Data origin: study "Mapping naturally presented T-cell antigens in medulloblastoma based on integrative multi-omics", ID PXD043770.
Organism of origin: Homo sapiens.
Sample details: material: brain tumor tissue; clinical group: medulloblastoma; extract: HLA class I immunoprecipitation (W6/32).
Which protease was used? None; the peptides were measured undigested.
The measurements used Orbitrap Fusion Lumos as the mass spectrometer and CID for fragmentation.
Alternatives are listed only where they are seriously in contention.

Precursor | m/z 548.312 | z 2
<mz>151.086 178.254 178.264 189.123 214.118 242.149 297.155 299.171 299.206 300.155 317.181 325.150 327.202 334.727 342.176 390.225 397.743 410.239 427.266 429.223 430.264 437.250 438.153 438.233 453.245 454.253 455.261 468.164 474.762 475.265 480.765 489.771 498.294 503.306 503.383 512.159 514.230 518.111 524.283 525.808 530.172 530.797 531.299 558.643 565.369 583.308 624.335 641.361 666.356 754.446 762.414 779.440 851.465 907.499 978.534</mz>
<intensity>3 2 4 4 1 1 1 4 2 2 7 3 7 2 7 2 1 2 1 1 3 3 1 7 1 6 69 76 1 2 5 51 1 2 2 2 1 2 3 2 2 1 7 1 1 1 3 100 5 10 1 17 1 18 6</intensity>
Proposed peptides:
* QGGVLPNIQAV, high
Modifications: none | Chemical formula: C48H82N14O15 | Monoisotopic mass: 1094.6084 Da | Order taken from the database: Q1-V4, P6-N7
Assignments: 189.123 (y(2)), 317.181 (y(3)), 430.264 (y(4)), 641.361 (y(6)), 754.446 (y(7)), 342.176 (b(4)), 455.261 (b(5)), 666.356 (b(7)), 779.440 (b(8)), 907.499 (b(9)), 978.534 (b(10)), 299.171 (y(3)-H2O), 300.155 (y(3)-NH3), 624.335 (y(6)-NH3), 325.150 (b(4)-NH3), 437.250 (b(5)-H2O), 438.233 (b(5)-NH3), 762.414 (b(8)-NH3), 427.266 (a(5)), 214.118 (int GGV), 242.149 (int IQ), 327.202 (int GGVL), 453.245 (int PNIQ), 524.283 (int PNIQA)